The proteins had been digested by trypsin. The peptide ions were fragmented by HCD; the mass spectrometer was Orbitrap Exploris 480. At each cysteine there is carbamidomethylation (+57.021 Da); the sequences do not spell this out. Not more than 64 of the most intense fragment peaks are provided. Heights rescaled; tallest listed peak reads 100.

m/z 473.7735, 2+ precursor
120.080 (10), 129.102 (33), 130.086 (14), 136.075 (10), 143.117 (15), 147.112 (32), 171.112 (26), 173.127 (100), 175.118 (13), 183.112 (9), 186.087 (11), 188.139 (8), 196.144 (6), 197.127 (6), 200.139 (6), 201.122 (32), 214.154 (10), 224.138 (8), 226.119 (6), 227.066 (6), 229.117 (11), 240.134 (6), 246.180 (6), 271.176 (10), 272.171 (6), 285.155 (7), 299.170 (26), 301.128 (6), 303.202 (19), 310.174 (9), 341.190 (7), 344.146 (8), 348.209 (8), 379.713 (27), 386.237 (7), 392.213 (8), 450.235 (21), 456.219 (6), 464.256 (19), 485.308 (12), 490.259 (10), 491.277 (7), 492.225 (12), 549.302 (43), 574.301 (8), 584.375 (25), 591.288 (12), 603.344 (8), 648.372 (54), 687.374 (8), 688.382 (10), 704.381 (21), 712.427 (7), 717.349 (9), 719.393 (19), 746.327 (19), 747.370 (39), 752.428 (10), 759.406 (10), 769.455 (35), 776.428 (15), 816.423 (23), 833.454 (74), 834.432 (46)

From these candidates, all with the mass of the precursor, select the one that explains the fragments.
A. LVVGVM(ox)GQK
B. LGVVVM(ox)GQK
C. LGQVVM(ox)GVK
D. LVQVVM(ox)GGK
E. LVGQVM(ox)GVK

The answer is C. Ion matches (b and y): 2 for A, 4 for B, 10 for C, 2 for D and 6 for E.

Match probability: 0.99
Fragment ions:
- y1-H2O, 129.102
- y1-NH3, 130.086
- a2, 143.117
- y1, 147.112
- b2, 171.112
- y2, 246.180
- a3, 271.176
- internal GQV, 285.155
- b3, 299.170
- y3, 303.202
- y4-CH4SO, 386.237
- y4, 450.235
- y5-CH4SO, 485.308
- y5, 549.302
- y6-CH4SO, 584.375
- y6, 648.372
- y7-CH4SO, 712.427
- y7-NH3, 759.406
- y8-CH4SO, 769.455
- y7, 776.428
- y8-NH3, 816.423
- y8, 833.454